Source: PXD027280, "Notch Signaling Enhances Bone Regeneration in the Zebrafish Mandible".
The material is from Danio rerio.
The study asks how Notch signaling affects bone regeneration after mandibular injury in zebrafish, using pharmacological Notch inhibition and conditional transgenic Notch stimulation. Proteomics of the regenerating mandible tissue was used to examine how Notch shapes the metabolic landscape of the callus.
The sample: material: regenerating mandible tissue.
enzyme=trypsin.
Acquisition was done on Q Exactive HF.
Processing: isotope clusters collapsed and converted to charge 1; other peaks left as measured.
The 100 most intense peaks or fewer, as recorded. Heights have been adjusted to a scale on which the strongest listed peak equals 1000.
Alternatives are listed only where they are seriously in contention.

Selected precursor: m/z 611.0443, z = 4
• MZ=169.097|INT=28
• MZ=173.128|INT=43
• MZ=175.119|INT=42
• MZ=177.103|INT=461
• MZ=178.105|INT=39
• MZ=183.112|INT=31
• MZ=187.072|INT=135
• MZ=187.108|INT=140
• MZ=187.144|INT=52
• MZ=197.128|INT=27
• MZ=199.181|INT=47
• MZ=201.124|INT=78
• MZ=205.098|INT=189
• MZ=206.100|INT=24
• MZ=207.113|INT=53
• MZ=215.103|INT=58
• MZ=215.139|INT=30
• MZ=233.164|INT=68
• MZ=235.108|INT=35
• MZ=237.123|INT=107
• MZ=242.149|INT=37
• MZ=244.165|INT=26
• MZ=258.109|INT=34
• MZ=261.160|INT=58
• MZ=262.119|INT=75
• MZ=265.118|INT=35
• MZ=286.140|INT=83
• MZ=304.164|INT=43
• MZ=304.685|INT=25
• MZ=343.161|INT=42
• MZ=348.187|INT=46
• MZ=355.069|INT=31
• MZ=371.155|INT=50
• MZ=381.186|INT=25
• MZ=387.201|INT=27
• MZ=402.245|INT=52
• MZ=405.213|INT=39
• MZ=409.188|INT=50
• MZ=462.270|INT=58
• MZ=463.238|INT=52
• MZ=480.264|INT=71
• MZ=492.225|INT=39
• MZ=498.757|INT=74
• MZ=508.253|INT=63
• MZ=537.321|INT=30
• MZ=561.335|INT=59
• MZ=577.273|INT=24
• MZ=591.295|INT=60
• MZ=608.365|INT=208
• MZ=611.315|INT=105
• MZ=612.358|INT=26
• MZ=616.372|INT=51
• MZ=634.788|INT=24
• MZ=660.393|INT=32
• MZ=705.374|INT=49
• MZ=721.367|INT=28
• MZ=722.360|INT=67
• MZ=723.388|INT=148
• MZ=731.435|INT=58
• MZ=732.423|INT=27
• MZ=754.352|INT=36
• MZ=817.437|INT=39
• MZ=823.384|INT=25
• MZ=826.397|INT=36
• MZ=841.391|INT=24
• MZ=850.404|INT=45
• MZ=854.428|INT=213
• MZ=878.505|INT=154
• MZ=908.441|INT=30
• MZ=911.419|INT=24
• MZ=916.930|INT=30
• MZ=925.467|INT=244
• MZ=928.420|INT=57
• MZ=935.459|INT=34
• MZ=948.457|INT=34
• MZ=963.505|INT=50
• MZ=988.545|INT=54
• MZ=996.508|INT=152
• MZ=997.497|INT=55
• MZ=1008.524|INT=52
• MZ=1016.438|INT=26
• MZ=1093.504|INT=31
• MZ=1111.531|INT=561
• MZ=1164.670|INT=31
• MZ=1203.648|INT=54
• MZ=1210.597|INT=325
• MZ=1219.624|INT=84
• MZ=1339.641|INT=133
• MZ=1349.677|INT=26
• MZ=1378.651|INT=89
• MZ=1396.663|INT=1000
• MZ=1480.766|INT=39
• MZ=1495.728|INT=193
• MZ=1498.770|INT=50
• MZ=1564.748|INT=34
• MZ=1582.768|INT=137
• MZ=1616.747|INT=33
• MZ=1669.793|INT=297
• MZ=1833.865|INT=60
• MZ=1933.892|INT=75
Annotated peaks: y4 = 537.321; y5 +A = 608.365; y5^2+ = 304.685; y6 +D = 723.388; y7 +M = 854.428; y8 +A = 925.467; y8^2+ = 463.238; y9 +A = 996.508; y9^2+ = 498.757; y10 +D = 1111.531; y11 +V = 1210.597; y12 +E = 1339.641; y13 +G = 1396.663; y14 +V = 1495.728; y15 +S = 1582.768; y16 +S = 1669.793; y17^2+ +Y = 916.930; y18 +T = 1933.892; b2 +GF = 205.098; b3 +G = 262.119; b4 +F = 409.188; b5 +V = 508.253; y6-H2O = 705.374; y8-NH3 = 908.441; y10-H2O = 1093.504; y13-H2O = 1378.651; y15-H2O = 1564.748; y16-H2O^2+ = 826.397; b6-H2O = 591.295; b7-H2O = 754.352; b8-H2O = 841.391; b9-H2O = 928.420; a2 = 177.103; a5 = 480.264; internal SV-H2O = 169.097; internal VT-CO = 173.128; internal VT-H2O = 183.112; internal GE = 187.072; internal SV = 187.108; internal VT = 201.124; internal VD = 215.103; internal TY-CO = 237.123; internal DAA = 258.109; internal TY = 265.118; internal VGE = 286.140; internal GFV = 304.164; internal GFVT = 405.213; a2 isotope = 178.105; b2 isotope = 206.100
Peptide call: GFGFVTYSSVGEVDAAMDARPHK
Match confidence: 99%
PTMs: none; Error: -0.0 ppm; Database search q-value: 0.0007